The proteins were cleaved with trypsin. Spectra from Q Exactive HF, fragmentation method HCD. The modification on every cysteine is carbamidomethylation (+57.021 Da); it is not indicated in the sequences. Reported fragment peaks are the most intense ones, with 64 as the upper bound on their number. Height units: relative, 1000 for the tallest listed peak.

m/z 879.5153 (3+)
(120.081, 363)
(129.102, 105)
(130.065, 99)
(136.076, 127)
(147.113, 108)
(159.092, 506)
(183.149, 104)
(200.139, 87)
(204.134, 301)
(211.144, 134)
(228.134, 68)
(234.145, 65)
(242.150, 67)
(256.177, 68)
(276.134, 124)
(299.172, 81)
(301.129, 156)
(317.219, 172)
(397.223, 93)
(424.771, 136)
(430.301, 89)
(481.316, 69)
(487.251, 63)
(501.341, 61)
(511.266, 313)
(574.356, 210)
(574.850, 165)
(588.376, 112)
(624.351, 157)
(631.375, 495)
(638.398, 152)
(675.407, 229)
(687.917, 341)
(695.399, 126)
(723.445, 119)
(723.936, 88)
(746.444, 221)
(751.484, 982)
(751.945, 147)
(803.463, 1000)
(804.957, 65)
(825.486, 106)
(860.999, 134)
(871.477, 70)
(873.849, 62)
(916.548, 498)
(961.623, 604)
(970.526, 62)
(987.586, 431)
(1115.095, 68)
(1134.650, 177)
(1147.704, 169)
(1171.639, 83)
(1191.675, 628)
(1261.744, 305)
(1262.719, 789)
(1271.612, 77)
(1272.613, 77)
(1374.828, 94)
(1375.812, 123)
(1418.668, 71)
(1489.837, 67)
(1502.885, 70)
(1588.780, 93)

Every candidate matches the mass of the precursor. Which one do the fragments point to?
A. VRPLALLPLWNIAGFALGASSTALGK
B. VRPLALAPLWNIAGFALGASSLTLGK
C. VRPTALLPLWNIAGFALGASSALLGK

VRPTALLPLWNIAGFALGASSALLGK, choice C. Count of matched b and y ions: 5 for A, 4 for B and 33 for C.

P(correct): 0.99
Fragment assignments:
b2-NH3++: 120.081
y1-H2O: 129.102
y1: 147.113
imm. W: 159.092
internal LP-CO: 183.149
internal NI-CO: 200.139
y2: 204.134
internal LP: 211.144
internal NI: 228.134
internal IAG: 242.150
b2: 256.177
internal AGF: 276.134
internal NIA: 299.172
internal WN: 301.129
y3: 317.219
internal PLW: 397.223
b8++: 424.771
y4: 430.301
b9++: 481.316
y5: 501.341
internal PLWN: 511.266
b10++: 574.356
y6: 588.376
internal PLWNI: 624.351
b11++: 631.375
b6: 638.398
y7: 675.407
b12++: 687.917
b13++: 723.445
y8: 746.444
b7: 751.484
b14++: 751.945
y9: 803.463
b15++: 825.486
b16++: 860.999
prec-NH3+++: 873.849
y10: 916.548
b9: 961.623
y11: 987.586
y12: 1134.650
b10: 1147.704
y13: 1191.675
b11: 1261.744
y14: 1262.719
b12: 1374.828
y15: 1375.812
y16: 1489.837
b14: 1502.885